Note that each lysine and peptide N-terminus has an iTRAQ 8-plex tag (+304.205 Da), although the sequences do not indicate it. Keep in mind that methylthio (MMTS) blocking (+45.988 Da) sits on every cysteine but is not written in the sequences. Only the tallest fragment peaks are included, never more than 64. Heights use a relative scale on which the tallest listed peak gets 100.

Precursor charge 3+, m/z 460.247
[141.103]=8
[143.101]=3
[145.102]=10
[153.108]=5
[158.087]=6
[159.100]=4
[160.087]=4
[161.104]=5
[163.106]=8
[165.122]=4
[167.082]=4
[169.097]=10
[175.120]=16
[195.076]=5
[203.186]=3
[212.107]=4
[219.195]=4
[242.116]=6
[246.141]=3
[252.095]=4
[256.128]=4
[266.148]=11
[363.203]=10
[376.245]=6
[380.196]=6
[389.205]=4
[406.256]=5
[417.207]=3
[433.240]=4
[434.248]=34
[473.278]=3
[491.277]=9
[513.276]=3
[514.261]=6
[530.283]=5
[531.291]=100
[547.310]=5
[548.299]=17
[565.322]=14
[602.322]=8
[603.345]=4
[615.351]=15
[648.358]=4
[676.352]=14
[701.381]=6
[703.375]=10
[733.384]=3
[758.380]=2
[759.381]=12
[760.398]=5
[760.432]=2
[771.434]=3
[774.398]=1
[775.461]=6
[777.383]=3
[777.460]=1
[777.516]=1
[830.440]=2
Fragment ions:
y1 +R: 175.120
y3 +ST: 363.203
y5 +PA: 531.291
y5²⁺: 266.148
y6 +A: 602.322
y7 +T: 703.375
b1 +E: 434.248
b2 +G: 491.277
b3 +G: 548.299
b4 +Q: 676.352
y4-NH3: 417.207
y5-H2O: 513.276
y5-NH3: 514.261
b3-H2O: 530.283
b5-H2O: 759.381
b6-H2O: 830.440
a1: 406.256
internal-AP-CO: 141.103
internal-AP: 169.097
internal-PAS: 256.128
ID: EGGQTAPASTR (99%)
Mods: only the fixed ones
Monoisotopic mass: 1377.7155 Da
Matched intensity: 61%
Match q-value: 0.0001
Residues the ladder does not order: P7-A8, S9-T10

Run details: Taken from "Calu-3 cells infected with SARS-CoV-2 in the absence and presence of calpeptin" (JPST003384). The sample comes from Homo sapiens. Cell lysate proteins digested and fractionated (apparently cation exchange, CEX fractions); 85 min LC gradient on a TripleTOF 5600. Protease: trypsin. Instrument: TripleTOF 5600.